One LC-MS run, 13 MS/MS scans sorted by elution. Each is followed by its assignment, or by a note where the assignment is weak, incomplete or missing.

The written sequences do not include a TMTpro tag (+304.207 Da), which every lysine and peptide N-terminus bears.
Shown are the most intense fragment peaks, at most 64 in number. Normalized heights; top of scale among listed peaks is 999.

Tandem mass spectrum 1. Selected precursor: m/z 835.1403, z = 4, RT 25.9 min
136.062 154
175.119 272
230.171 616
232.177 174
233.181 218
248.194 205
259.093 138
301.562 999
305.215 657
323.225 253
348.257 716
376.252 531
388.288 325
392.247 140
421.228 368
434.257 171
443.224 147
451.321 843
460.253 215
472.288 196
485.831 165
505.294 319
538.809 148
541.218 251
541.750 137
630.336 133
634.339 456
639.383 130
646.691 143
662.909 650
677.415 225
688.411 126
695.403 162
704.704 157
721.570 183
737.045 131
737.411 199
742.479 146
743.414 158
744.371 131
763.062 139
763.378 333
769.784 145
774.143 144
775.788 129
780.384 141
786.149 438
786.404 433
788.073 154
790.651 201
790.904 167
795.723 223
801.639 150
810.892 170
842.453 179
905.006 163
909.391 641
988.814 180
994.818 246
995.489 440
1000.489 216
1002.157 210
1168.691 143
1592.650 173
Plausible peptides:
- AEEEGGS[Phospho]EEEGSDRS[Phospho]PQESKK | leaning
- AEEEGGS[Phospho]EEEGS[Phospho]DRSPQESKK | doubtful
- AEEEGGSEEEGS[Phospho]DRS[Phospho]PQESKK | doubtful
Peak assignments, assuming the first: 451.32 y1; 348.26 a1; 305.22 tag ion; 662.91 y6 2+; 376.25 b1; 634.34 b3; 763.38 b4; 505.29 b2; 1592.65 b13-H3PO4; 485.83 y3 2+; 905.01 y11-H3PO4 2+

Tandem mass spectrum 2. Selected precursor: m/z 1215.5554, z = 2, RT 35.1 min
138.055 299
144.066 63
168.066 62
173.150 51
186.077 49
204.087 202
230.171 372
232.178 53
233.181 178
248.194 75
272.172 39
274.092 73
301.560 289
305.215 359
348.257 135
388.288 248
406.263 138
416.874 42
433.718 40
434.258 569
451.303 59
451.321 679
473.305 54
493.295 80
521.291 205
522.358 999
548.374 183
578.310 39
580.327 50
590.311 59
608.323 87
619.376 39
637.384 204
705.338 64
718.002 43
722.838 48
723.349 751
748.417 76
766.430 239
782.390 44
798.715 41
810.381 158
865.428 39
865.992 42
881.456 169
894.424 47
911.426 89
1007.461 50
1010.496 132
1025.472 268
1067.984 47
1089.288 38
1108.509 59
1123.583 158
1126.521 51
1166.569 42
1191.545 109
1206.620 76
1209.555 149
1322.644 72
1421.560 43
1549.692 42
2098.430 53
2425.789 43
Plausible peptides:
- ESSDSTNTT[Phospho]IEDEDAK | confident
Peak assignments: 522.36 y2; 723.35 b4; 451.32 y1; 434.26 b1; 305.22 tag ion; 1025.47 b7; 766.43 y4; 521.29 b2; 637.38 y3; 881.46 y5; 810.38 b5; 1123.58 y7; 1209.56 b9-H3PO4; 406.26 a1; 1010.50 y6; 911.43 b6; 608.32 b3; 493.30 a2; 1206.62 y8-H3PO4; 748.42 y4-H2O; 1322.64 b10-H3PO4; 705.34 b4-H2O; 1108.51 b8-H2O; 590.31 b3-H2O; 1126.52 b8; 1007.46 b7-H2O; 580.33 a3; 782.39 a5; 1166.57 precursor-H3PO4 2+; 619.38 y3-H2O

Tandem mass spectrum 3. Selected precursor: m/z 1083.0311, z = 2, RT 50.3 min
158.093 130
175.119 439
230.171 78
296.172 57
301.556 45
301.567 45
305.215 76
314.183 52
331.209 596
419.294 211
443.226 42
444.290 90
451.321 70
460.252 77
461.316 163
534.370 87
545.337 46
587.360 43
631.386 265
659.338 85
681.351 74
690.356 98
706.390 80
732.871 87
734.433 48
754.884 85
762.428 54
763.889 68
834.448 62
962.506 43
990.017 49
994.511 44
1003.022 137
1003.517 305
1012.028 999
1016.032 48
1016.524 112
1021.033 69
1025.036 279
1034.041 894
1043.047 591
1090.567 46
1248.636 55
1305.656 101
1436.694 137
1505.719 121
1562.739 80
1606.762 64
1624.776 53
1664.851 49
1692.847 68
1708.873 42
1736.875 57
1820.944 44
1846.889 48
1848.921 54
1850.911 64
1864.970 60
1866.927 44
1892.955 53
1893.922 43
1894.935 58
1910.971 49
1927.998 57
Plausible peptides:
- RTS[Phospho]MGGTQQQFVEGVR | confident
Peak assignments: 1034.04 precursor-H3PO4 2+; 331.21 y3; 175.12 y1; 631.39 b3-H3PO4; 461.32 b1; 1436.69 y13; 158.09 y1-NH3; 1505.72 y14-H3PO4; 1305.66 y12; 534.37 a2; 754.88 b11-H3PO4 2+; 706.39 y6; 460.25 y4; 305.22 tag ion; 681.35 b10-H3PO4 2+; 834.45 y7; 1736.88 b13-H3PO4; 1248.64 y11; 762.43 b4-H3PO4; 1892.96 b15-H3PO4; 314.18 y3-NH3; 545.34 b2-NH3; 1090.57 y9; 962.51 y8; 443.23 y4-NH3

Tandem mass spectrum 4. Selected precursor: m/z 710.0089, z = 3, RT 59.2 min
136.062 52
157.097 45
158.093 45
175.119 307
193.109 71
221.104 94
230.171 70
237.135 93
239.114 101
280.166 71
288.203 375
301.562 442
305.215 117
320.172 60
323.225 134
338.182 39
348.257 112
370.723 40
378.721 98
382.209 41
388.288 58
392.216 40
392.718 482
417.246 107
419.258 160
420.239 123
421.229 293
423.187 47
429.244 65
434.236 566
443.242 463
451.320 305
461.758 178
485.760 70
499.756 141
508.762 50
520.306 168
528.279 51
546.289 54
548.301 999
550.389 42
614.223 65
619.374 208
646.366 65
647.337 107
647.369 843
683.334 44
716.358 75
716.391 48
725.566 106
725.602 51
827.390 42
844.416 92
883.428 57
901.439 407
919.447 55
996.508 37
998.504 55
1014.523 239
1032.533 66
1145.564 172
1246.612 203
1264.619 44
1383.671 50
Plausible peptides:
- NEVHTMLGQS[Phospho]TEEIR | fairly confident
- NEVHTMLGQST[Phospho]EEIR | doubtful
Peak assignments, assuming the first: 548.30 b2; 647.37 b3; 434.24 b5-H2O 2+; 392.72 b4 2+; 443.24 b5 2+; 901.44 y8-H3PO4; 288.20 y2; 175.12 y1; 1014.52 y9-H3PO4; 619.37 a3; 1246.61 y11-H3PO4; 1145.56 y10-H3PO4; 520.31 a2; 419.26 b1; 499.76 b6-H2O 2+; 305.22 tag ion; 417.25 y3; 647.34 y5; 239.11 int HT; 221.10 int HT-H2O; 237.14 int VH; 844.42 y7-H3PO4; 716.36 y6-H3PO4; 320.17 int VHT-H2O; 998.50 b6-H2O; 546.29 y4; 528.28 y4-H2O; 508.76 b6 2+; 1383.67 y12-H3PO4; 158.09 y1-NH3; 338.18 int VHT

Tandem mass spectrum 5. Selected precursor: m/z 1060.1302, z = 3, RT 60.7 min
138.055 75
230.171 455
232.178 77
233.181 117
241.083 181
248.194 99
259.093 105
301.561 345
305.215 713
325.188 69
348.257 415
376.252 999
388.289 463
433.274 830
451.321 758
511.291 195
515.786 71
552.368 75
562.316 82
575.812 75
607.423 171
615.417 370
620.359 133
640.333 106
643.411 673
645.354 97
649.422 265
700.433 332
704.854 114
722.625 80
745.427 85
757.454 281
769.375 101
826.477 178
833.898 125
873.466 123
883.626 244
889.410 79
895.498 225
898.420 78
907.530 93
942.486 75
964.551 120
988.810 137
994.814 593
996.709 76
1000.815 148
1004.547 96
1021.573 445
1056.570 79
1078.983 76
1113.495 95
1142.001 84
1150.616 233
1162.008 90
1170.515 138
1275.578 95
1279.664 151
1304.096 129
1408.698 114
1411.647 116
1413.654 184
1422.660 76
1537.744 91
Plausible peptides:
- AGPLGGS[Phospho]S[Phospho]YEEEEEEEGGGGGERK | fairly confident
- AGPLGGS[Phospho]SY[Phospho]EEEEEEEGGGGGERK | doubtful
Peak assignments, assuming the first: 376.25 b1; 433.27 b2; 451.32 y1; 305.22 tag ion; 643.41 b4; 1021.57 y8; 348.26 a1; 615.42 a4; 700.43 b5; 757.45 b6; 1150.62 y9; 511.29 y8 2+; 241.08 int EE-H2O; 826.48 b7-H3PO4; 607.42 y2; 1279.66 y10; 833.90 y13 2+; 964.55 y7; 704.85 y11 2+; 1408.70 y11; 640.33 y10 2+; 259.09 int EE; 769.38 y12 2+; 1004.55 y8-NH3; 907.53 y6; 1537.74 y12; 889.41 y14-H2O 2+; 898.42 y14 2+; 1078.98 y17-H3PO4 2+; 575.81 y9 2+; 325.19 int GPLG

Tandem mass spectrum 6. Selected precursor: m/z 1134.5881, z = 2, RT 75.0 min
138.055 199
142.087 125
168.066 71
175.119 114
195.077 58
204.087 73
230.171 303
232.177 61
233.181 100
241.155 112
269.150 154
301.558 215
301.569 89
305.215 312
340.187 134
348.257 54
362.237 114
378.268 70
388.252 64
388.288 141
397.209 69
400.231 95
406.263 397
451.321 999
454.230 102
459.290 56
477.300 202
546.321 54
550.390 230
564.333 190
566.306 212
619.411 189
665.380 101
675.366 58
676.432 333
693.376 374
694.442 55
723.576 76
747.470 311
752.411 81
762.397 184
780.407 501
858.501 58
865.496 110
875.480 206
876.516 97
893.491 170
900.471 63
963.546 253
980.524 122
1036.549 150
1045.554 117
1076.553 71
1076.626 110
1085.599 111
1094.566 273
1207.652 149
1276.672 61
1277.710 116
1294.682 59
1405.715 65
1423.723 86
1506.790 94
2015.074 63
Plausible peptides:
- TASESISNLSEAGS[Phospho]VK | confident
Peak assignments: 451.32 y1; 780.41 b5; 406.26 b1; 693.38 b4; 676.43 y4-H3PO4; 305.22 tag ion; 747.47 y5-H3PO4; 1094.57 b8; 963.55 y7-H3PO4; 550.39 y2; 875.48 b6-H2O; 477.30 b2; 564.33 b3; 619.41 y3-H3PO4; 762.40 b5-H2O; 893.49 b6; 1207.65 b9; 980.52 b7; 1277.71 y10-H3PO4; 1085.60 precursor-H3PO4 2+; 865.50 a6; 1076.63 y8-H3PO4; 665.38 a4; 876.52 y6-H3PO4; 1423.72 b11; 752.41 a5; 1076.55 b8-H2O; 378.27 a1; 1405.72 b11-H2O; 1276.67 b10-H2O; 1294.68 b10; 675.37 b4-H2O; 459.29 b2-H2O; 546.32 b3-H2O

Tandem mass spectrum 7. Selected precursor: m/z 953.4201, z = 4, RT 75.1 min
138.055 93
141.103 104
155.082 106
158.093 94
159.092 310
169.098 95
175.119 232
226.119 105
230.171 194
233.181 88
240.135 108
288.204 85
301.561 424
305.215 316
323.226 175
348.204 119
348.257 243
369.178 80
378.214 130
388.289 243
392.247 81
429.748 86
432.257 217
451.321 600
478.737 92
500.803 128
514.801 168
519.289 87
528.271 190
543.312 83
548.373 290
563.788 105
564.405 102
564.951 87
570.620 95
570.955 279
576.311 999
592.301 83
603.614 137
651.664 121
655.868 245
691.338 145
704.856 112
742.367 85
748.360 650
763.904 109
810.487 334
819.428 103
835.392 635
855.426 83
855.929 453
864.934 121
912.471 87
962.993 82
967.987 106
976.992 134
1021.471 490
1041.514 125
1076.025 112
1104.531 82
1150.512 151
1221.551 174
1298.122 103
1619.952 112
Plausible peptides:
- RGS[Phospho]RDVAGPQSESDLEES[Phospho]GPAAEWSGDGSGSLR | fairly confident
- RGS[Phospho]RDVAGPQSES[Phospho]DLEESGPAAEWSGDGSGSLR | doubtful
Peak assignments, assuming the first: 576.31 y6; 748.36 y8; 835.39 y9; 1021.47 y10; 305.22 tag ion; 159.09 imm W; 655.87 b10-H3PO4 2+; 175.12 y1; 432.26 y4; 528.27 b6 2+; 1221.55 y12; 514.80 b7-H3PO4 2+; 1150.51 y11; 691.34 y7; 864.93 b14-H3PO4 2+; 704.86 b10 2+; 763.90 b12-H3PO4 2+; 240.14 int PAA; 155.08 int GP; 226.12 int PQ; 563.79 b7 2+; 141.10 int PA-CO; 169.10 int PA; 158.09 y1-NH3; 478.74 b5 2+; 519.29 y5; 429.75 b5-H3PO4 2+; 288.20 y2; 543.31 b8-H3PO4 2+; 592.30 b8 2+; 369.18 int PAAE

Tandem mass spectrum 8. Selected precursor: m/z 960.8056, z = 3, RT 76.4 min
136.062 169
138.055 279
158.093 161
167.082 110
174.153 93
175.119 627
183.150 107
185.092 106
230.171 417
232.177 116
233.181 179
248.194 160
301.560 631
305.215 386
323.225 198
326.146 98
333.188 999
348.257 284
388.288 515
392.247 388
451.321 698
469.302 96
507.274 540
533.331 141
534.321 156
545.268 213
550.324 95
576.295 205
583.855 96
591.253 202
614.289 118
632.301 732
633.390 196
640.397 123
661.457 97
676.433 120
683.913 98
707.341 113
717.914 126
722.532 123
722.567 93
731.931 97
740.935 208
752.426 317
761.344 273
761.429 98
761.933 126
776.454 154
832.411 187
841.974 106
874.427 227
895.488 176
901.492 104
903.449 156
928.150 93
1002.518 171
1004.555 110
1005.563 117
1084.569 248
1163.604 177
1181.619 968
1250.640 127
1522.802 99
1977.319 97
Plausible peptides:
- SDS[Phospho]QQAVKS[Phospho]PPLLESPDASR | confident
Peak assignments: 333.19 y3; 1181.62 y11; 632.30 y6; 175.12 y1; 507.27 b2; 392.25 b1; 305.22 tag ion; 761.34 y7; 1084.57 y10; 874.43 y8; 545.27 y5; 576.30 b3-H3PO4; 832.41 b5-H3PO4; 1163.60 y11-H2O; 1002.52 b7-H3PO4; 158.09 y1-NH3; 903.45 b6-H3PO4; 1250.64 y12-H3PO4; 717.91 b8-H3PO4 2+; 614.29 y6-H2O; 167.08 int SP-H2O; 185.09 int SP; 841.97 y13-H3PO4 2+; 550.32 int PPLLE; 928.15 precursor-H3PO4 3+

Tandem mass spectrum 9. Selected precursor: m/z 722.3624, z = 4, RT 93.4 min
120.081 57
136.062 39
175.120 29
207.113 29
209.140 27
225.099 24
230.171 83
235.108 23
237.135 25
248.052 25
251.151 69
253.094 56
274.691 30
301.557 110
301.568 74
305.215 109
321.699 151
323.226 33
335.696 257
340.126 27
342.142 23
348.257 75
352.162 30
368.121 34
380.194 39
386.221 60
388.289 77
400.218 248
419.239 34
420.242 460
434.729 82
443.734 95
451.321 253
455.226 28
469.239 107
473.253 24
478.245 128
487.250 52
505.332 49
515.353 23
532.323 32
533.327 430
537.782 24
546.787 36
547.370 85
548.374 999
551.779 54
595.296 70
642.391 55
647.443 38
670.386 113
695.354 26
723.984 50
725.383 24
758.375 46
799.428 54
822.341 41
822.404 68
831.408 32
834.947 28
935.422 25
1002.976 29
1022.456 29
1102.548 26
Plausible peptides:
- DLHES[Phospho]SFSLSGSQIDDHVPK | tentative
- DLHESS[Phospho]FSLSGSQIDDHVPK | tentative
- DLHESSFS[Phospho]LSGSQIDDHVPK | doubtful
Peak assignments, assuming the first: 548.37 y2; 420.24 b1; 533.33 b2; 335.70 b3 2+; 451.32 y1; 400.22 b4 2+; 478.25 b6-H3PO4 2+; 670.39 b3; 305.22 tag ion; 434.73 b5-H3PO4 2+; 595.30 b8-H3PO4 2+; 251.15 int LH; 120.08 imm F; 253.09 int DH; 642.39 a3; 551.78 b7-H3PO4 2+; 799.43 b4; 505.33 a2; 380.19 int LHE; 647.44 y3; 419.24 y8 3+; 368.12 int DDH; 831.41 b13-H3PO4 2+; 274.69 y2 2+; 352.16 int DHV; 207.11 int SF-CO; 1002.98 b16-H3PO4 2+; 834.95 y13-H2O 2+; 209.14 int HV-CO; 1102.55 b7-H3PO4; 695.35 b10-H3PO4 2+; 237.14 int HV; 225.10 int DH-CO; 235.11 int SF

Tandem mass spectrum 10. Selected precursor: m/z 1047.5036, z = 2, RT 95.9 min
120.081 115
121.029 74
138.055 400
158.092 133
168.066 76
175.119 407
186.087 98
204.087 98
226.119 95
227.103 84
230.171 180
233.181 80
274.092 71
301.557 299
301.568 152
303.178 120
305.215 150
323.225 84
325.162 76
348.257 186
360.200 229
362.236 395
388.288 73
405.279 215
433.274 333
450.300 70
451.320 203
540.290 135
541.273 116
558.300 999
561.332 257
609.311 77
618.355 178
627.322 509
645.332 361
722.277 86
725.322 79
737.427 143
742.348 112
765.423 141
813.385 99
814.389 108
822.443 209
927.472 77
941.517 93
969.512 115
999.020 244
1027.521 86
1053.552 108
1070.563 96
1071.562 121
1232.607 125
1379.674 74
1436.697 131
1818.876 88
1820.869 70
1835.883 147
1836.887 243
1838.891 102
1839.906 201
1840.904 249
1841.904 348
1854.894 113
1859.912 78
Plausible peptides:
- GAQGFGFTIADS[Phospho]PTGQR | confident
Peak assignments: 558.30 y5; 627.32 y6-H3PO4; 175.12 y1; 362.24 b1; 433.27 b2; 561.33 b3; 360.20 y3; 405.28 a2; 822.44 b6; 618.36 b4; 305.22 tag ion; 737.43 a5; 765.42 b5; 540.29 y5-H2O; 158.09 y1-NH3; 1071.56 b8 13C; 303.18 y2; 541.27 y5-NH3; 969.51 b7; 120.08 imm F; 742.35 y7-H3PO4; 813.39 y8-H3PO4; 186.09 int QG; 1070.56 b8; 941.52 a7; 1027.52 y10-H3PO4

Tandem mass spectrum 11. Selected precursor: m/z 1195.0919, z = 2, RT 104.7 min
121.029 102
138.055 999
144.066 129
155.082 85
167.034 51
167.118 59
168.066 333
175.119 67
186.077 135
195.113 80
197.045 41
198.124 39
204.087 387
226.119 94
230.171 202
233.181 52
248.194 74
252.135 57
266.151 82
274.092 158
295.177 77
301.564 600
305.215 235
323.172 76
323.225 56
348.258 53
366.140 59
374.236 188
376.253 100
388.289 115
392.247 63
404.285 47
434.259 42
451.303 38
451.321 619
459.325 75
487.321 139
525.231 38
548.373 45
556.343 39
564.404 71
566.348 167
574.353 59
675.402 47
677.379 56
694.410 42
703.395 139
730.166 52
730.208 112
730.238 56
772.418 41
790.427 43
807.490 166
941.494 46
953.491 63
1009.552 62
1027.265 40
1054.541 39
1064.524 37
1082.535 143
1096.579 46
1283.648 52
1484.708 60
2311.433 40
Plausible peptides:
- S[Phospho]LSESYELSSDLQDK | tentative
- SLS[Phospho]ESYELSSDLQDK | tentative
- SLSES[Phospho]YELSSDLQDK | doubtful
Peak assignments, assuming the first: 451.32 y1; 305.22 tag ion; 566.35 y2; 807.49 y4; 1082.54 b7-H3PO4; 703.40 b4-H3PO4; 487.32 b2-H3PO4; 953.49 b6-H3PO4; 1009.55 y6; 1484.71 b11-H3PO4; 574.35 b3-H3PO4; 677.38 y3-NH3; 1096.58 y7; 790.43 b5-H3PO4; 694.41 y3

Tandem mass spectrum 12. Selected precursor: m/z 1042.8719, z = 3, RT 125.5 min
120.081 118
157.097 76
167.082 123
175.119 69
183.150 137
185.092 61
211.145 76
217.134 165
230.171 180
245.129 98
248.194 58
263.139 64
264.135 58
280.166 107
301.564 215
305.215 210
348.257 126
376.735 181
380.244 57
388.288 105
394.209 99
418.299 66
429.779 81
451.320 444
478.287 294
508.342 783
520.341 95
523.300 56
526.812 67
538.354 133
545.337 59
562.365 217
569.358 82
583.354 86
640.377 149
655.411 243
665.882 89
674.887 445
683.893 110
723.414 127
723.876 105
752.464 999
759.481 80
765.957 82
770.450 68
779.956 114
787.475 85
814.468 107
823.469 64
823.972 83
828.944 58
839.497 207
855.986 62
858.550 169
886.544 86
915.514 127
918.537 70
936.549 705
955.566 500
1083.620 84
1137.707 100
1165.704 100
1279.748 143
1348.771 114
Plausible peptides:
- TRPGAVS[Phospho]PLNS[Phospho]PLSTTFPSPFGK | fairly confident
Peak assignments: 752.46 y4; 508.34 y2; 936.55 y6; 955.57 b7-H3PO4; 451.32 y1; 478.29 b7-H3PO4 2+; 655.41 y3; 562.37 b2; 305.22 tag ion; 839.50 y5; 376.74 y4 2+; 858.55 a6; 217.13 int FP-CO; 640.38 b10-H3PO4 2+; 1279.75 b10-H3PO4; 183.15 int PL-CO; 167.08 int PS-H2O; 120.08 imm F; 723.88 b11-H3PO4 2+; 1165.70 b9-H3PO4; 245.13 int FP; 886.54 b6; 583.35 b9-H3PO4 2+; 787.48 b5; 1083.62 y7; 759.48 a5; 157.10 int PS-CO; 211.15 int PL; 918.54 y6-H2O; 770.45 b5-NH3; 526.81 b8-H3PO4 2+; 185.09 int PS; 545.34 b2-NH3; 828.94 b13-H3PO4 2+

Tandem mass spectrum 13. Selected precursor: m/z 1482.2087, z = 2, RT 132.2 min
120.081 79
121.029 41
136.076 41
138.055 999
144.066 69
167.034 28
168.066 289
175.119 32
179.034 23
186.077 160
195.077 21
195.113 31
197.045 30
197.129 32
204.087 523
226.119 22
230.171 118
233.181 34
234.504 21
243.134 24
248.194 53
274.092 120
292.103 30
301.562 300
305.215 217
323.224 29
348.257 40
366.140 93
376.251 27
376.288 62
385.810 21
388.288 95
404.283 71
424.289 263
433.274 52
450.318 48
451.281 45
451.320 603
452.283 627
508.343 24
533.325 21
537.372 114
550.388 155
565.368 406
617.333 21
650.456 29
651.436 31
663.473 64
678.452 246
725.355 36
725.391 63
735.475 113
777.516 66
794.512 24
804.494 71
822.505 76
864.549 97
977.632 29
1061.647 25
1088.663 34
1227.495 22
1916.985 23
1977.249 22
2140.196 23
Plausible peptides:
- FIIGSVS[Phospho]EDNS[Phospho]EDEISNLVK | fairly confident
- FIIGS[Phospho]VSEDNS[Phospho]EDEISNLVK | doubtful
Peak assignments, assuming the first: 452.28 b1; 451.32 y1; 565.37 b2; 424.29 a1; 678.45 b3; 305.22 tag ion; 550.39 y2; 537.37 a2; 735.48 b4; 864.55 y5; 120.08 imm F; 822.51 b5; 804.49 b5-H2O; 777.52 y4; 663.47 y3; 1088.66 y7-H2O; 977.63 y6; 650.46 a3; 243.13 int EI; 794.51 a5

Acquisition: The sample originates from Mus musculus. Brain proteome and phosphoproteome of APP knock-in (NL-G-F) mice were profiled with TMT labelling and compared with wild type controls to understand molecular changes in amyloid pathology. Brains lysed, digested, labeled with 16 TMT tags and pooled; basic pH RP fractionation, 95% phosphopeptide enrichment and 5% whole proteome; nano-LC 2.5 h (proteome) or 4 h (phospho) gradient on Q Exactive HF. Experimental condition: material: brain. Digestion enzyme: trypsin. MS2 spectra: HCD, acquired on Q Exactive HF.